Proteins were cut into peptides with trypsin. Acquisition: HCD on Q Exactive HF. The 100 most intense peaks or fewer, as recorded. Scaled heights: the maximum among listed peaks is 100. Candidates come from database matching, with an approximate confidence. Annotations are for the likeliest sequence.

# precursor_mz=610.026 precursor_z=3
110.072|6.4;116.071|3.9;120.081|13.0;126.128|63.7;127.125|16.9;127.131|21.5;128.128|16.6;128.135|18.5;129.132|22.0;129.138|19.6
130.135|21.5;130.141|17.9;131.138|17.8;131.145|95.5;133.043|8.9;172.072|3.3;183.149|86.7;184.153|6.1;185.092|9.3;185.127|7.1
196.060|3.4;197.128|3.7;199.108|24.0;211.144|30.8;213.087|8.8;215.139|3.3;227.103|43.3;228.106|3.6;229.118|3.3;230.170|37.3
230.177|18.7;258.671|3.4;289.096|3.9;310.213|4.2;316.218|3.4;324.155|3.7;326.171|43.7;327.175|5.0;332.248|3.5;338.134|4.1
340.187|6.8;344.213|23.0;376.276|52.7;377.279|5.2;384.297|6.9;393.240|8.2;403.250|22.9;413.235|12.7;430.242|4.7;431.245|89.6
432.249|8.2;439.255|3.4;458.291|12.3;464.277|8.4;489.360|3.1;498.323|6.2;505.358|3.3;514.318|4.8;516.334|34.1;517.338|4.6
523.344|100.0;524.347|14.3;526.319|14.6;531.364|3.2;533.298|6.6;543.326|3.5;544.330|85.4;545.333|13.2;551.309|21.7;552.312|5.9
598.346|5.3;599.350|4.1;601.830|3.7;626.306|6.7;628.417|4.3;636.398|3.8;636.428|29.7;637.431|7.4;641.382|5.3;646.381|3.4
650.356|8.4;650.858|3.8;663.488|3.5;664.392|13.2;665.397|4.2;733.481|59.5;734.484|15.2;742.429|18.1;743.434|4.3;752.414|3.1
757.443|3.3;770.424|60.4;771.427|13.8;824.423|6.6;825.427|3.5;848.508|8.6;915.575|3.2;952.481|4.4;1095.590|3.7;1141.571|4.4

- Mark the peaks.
  y1 +K[TMT6plex] (376.276) | y2 +F (523.344) | y3 +L (636.428) | y4 +P (733.481) | y5 +D (848.508) | b1 +[TMT6plex]-N (344.213) | b2 +S (431.245) | b3 +I (544.330) | b4 +P (641.382) | b5 +E (770.424) | b8 +PID (1095.590) | b2-18 (413.235) | b3-18 (526.319) | b5-18 (752.414) | a1 (316.218) | a2 (403.250) | a3 (516.334) | a5 (742.429) | internal-IP-28 (183.149) | internal-DP-28 (185.092) | internal-PE-28 (199.108) | internal-IP (211.144) | internal-DP (213.087) | internal-PE (227.103) | internal-ID (229.118) | internal-PEP (324.155) | internal-PID (326.171) | internal-IPE (340.187) | internal-IDPL (439.255) | immonium F (120.081) | tag ion (230.170) | tag reporter (126.128) | tag reporter (127.125) | tag reporter (127.131) | tag reporter (128.128) | tag reporter (128.135) | tag reporter (129.132) | tag reporter (129.138) | tag reporter (130.135) | tag reporter (130.141) | tag reporter (131.138) | tag reporter (131.145) | internal-IP-28 M+1 (184.153) | internal-PE M+1 (228.106) | internal-PID M+1 (327.175) | y1 M+1 (377.279) | b2 M+1 (432.249) | a3 M+1 (517.338) | y2 M+1 (524.347) | b3 M+1 (545.333) | y3 M+1 (637.431) | y4 M+1 (734.484) | a5 M+1 (743.434) | b5 M+1 (771.427)

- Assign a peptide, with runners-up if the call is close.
  [TMT6plex]-NSIPEPIDPLFK[TMT6plex] (high)